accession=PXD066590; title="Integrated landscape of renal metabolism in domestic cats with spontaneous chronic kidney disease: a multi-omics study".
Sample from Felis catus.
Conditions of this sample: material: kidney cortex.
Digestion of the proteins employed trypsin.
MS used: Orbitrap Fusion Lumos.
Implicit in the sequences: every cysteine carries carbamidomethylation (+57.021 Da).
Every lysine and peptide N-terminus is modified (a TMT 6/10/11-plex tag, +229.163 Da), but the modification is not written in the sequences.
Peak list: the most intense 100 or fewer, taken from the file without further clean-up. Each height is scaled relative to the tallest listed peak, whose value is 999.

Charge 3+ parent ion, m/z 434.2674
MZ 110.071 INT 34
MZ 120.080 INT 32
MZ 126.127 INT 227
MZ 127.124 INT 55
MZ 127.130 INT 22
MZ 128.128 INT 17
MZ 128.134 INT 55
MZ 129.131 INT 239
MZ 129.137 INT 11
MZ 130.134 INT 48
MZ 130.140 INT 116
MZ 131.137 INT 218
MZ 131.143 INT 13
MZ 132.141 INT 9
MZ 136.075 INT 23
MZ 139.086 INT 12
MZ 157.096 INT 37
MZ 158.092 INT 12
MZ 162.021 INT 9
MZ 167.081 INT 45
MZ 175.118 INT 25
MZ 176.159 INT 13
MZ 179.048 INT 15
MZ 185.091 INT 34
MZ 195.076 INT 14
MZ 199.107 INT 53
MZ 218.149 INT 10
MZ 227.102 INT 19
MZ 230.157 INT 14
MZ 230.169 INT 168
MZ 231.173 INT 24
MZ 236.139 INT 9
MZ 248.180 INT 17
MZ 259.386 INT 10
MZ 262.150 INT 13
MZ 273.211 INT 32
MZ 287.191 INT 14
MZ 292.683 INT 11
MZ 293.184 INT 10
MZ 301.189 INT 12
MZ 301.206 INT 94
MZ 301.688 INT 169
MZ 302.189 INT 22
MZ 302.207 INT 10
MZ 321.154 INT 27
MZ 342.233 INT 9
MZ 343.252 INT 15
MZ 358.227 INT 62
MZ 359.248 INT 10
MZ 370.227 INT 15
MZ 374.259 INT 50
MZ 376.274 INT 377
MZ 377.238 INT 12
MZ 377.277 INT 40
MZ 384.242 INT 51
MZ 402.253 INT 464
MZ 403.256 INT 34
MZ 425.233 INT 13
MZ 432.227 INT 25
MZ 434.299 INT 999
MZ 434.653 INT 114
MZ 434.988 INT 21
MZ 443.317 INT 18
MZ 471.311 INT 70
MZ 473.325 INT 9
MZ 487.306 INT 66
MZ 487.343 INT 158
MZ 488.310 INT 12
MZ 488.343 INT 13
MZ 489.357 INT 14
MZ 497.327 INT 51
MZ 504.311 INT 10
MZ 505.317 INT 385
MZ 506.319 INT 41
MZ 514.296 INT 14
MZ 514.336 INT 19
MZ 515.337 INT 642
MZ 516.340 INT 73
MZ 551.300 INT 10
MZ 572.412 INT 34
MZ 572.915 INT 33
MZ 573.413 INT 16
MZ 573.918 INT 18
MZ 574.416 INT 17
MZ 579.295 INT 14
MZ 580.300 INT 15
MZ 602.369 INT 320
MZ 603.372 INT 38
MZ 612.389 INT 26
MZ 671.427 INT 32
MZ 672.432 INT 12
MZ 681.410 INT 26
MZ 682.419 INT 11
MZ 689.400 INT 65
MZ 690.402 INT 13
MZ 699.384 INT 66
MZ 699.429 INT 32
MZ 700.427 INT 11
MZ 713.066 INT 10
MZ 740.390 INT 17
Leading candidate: ATLPSPEK
Confidence in the match: 99%
Next best: none
Theoretical neutral mass: 1299.7804 Da; Mass error: -0.0 ppm; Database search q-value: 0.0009; From protein: Ubiquitin-like modifier-activating enzyme 1 (UBA1, A0ABI7WAR7); Observed mass: 1299.780 Da; Order not shown by the fragments: none
Identified fragments:
515.337	b3+
402.253	b2+
505.317	y2+
376.274	y1+
602.369	y3+
129.131	reporter ion
126.127	reporter ion
131.137	reporter ion
301.688	y3++
230.169	whole tag
487.343	a3+
130.140	reporter ion
301.206	b1+
516.340	b3+ iso1
487.306	y2-H2O+
689.400	y4+
127.124	reporter ion
128.134	reporter ion
199.107	int. PE-CO
497.327	b3-H2O+
384.242	b2-H2O+
374.259	a2+
130.134	reporter ion
167.081	int. PS-H2O
506.319	y2+ iso1
377.277	y1+ iso1
603.372	y3+ iso1
157.096	int. PS-CO
185.091	int. PS
403.256	b2+ iso1
273.211	a1+
681.410	b5-H2O+
612.389	b4+
231.173	whole tag iso1
302.189	y3++ iso1
127.130	reporter ion
227.102	int. PE
128.128	reporter ion
690.402	y4+ iso1
131.143	reporter ion
488.343	a3+ iso1
488.310	y2-H2O+ iso1
682.419	b5-H2O+ iso1
129.137	reporter ion
292.683	y3-H2O++
302.207	b1+ iso1
359.248	y1-NH3+
132.141	reporter ion iso1